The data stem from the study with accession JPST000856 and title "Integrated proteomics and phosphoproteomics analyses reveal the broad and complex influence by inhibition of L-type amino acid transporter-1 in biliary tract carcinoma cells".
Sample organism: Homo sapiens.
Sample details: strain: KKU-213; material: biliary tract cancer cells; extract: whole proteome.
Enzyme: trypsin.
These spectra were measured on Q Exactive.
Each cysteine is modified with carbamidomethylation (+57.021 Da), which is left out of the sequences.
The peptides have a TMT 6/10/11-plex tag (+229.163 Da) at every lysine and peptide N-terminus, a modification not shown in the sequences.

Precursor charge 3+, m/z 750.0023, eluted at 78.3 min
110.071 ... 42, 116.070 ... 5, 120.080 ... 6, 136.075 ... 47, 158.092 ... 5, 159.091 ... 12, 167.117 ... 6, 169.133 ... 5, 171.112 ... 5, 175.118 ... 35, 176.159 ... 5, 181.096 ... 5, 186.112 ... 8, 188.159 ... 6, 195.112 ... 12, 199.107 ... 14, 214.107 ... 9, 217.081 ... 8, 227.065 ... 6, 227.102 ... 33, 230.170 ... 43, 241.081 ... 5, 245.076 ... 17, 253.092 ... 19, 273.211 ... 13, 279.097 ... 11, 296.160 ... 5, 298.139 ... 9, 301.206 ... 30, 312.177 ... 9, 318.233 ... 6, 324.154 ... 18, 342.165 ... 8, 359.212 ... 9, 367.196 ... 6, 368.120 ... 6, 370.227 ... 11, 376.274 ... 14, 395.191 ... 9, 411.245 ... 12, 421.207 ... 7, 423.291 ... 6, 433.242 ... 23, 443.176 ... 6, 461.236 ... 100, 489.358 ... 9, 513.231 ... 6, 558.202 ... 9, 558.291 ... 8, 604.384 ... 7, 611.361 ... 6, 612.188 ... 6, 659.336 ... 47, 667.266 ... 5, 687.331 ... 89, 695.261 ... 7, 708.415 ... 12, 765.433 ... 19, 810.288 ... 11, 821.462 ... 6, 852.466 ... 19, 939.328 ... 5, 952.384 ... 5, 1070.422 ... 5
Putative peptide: ACPEPPPEAPTEDDHDEL
ID confidence: 0.60
Lower-ranked matches: anything else (confidence 0.40)
Explained peaks: 513.231 is y4, 1070.422 is y9, 301.206 is b1, 461.236 is b2, 558.291 is b3, 687.331 is b4, 273.211 is a1, 433.242 is a2, 659.336 is a4, 298.139 is int(PEA), 324.154 is int(PEP), 368.120 is int(DDH), 395.191 is int(PPEA), 421.207 is int(PEPP), 443.176 is int(PTED), 558.202 is int(PTEDD), 695.261 is int(PTEDDH), 110.071 is H immonium, 230.170 is tag ion